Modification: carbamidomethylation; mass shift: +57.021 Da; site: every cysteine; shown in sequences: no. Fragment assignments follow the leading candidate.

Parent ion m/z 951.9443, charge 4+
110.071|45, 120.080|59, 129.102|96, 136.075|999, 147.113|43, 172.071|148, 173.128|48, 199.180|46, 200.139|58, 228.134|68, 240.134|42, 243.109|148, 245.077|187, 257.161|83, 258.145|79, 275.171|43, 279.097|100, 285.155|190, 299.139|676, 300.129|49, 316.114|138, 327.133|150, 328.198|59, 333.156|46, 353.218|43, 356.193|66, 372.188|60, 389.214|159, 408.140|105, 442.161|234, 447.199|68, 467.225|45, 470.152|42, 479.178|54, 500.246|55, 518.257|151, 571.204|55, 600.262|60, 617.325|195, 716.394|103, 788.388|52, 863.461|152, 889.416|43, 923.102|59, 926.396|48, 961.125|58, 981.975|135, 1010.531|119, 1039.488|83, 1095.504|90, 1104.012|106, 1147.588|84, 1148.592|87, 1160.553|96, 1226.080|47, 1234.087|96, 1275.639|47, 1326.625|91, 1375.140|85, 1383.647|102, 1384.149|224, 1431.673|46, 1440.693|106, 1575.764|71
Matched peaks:
  110.071 H immonium
  120.080 F immonium
  129.102 y(1)-H2O
  136.075 Y immonium
  147.113 y(1)
  172.071 internal GN
  200.139 internal NL-CO
  228.134 internal NL
  243.109 internal NQ
  245.077 internal DE
  257.161 y(2)-H2O
  258.145 y(2)-NH3
  275.171 y(2)
  279.097 internal YD
  285.155 internal GNL
  299.139 a(2)
  300.129 internal NGQ
  316.114 internal DEA
  327.133 b(2)
  333.156 internal GQF
  356.193 internal AGNL
  372.188 y(3)-NH3
  389.214 y(3)
  408.140 internal YDE
  442.161 b(3)
  447.199 internal NGQF
  479.178 internal YDEA
  500.246 y(4)-H2O
  518.257 y(4)
  571.204 b(4)
  617.325 y(5)
  716.394 y(6)
  788.388 y(12)^2
  863.461 y(7)
  889.416 y(14)^2
  926.396 b(8)
  981.975 y(16)^2
  1010.531 y(8)
  1095.504 y(18)-NH3^2
  1104.012 y(18)^2
  1147.588 y(9)
  1148.592 y(9) 13C
  1160.553 y(19)^2
  1234.087 y(20)^2
  1275.639 y(10)
  1326.625 y(22)^2
  1375.140 y(23)-NH3^2
  1383.647 y(23)^2
  1384.149 y(23)^2 13C
  1431.673 y(24)-NH3^2
  1575.764 y(12)
Match: YYDEAGNLINGQFIEN[Deamidated]GKSDHYQHFFVVENQK
Confidence: 0.98
Formula: C172H242N44O55; Calculated monoisotopic mass: 3803.7492 Da; Precursor error: -0.3 ppm; Intensity explained: 90%; Bond coverage: 22 of 31

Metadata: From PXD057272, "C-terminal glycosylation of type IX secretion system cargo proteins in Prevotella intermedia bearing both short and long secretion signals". Species: Prevotella intermedia ATCC 25611 = DSM 20706. Conditions of this sample: strain: ATCC 25611; medium: brain-heart infusion and tryptic soy broth with hemin, vitamin K and cysteine; time: 24 h growth. Proteolysis was carried out with trypsin. Mass spectrometer: Orbitrap Fusion Lumos.